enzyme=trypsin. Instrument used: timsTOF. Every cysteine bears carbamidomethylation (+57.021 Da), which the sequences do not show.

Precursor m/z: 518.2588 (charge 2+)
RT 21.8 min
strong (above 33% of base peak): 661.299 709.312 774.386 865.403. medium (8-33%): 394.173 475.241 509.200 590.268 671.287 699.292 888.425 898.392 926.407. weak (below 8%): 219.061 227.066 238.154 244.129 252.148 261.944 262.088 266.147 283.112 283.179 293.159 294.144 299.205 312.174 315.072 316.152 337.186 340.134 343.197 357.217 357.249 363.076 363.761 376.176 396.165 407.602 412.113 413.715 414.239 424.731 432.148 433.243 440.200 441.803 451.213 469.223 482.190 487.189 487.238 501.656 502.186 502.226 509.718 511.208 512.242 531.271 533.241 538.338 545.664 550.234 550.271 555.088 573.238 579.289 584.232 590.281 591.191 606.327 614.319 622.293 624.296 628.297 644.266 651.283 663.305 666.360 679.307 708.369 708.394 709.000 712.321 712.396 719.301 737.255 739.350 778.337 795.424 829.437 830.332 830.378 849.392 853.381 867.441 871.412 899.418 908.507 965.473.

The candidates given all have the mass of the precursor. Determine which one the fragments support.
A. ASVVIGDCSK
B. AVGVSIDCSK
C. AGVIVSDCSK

AVGVSIDCSK (B).

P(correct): 99%
Assigned peaks:
y6: 709.312
y8: 865.403
y4: 509.200
y3: 394.173
VGVS internal: 343.197
y5: 622.293
GVS internal: 244.129
b5: 414.239